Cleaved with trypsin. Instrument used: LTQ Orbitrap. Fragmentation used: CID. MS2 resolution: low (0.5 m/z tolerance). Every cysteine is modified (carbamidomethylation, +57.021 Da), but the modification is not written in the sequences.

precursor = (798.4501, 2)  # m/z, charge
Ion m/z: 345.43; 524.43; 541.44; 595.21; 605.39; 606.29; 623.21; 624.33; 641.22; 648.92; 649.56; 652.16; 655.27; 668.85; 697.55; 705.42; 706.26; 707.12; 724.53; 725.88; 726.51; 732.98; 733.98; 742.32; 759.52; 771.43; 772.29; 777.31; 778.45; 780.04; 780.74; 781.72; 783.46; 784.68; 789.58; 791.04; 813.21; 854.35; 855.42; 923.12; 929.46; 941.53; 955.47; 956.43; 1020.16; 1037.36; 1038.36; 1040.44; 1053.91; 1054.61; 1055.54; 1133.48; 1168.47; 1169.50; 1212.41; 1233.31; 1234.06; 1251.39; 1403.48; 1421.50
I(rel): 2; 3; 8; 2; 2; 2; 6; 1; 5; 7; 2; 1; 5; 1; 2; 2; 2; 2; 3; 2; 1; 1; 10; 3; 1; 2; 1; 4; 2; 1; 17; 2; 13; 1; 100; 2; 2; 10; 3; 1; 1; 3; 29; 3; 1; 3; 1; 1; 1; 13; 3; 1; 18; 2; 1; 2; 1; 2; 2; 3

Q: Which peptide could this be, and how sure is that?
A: EGLKNVTAGANPVGIR
Reliability: high

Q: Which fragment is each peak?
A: 541.44: y5+ | 655.27: y6+ | 783.46: y8+ | 854.35: y9+ | 955.47: y10+ | 1054.61: y11+ | 1168.47: y12+ | 648.92: y13++ | 705.42: y14++ | 733.98: y15++ | 641.22: b6+ | 742.32: b7+ | 941.53: b10+ | 1421.50: b15+ | 623.21: b6-H2O+ | 789.58: p-H2O++ | 855.42: y9+ isotope | 956.43: y10+ isotope | 1169.50: y12+ isotope

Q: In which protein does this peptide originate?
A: Chaperonin GroEL (groEL, A0A2T5I8C0), residues 101 to 116.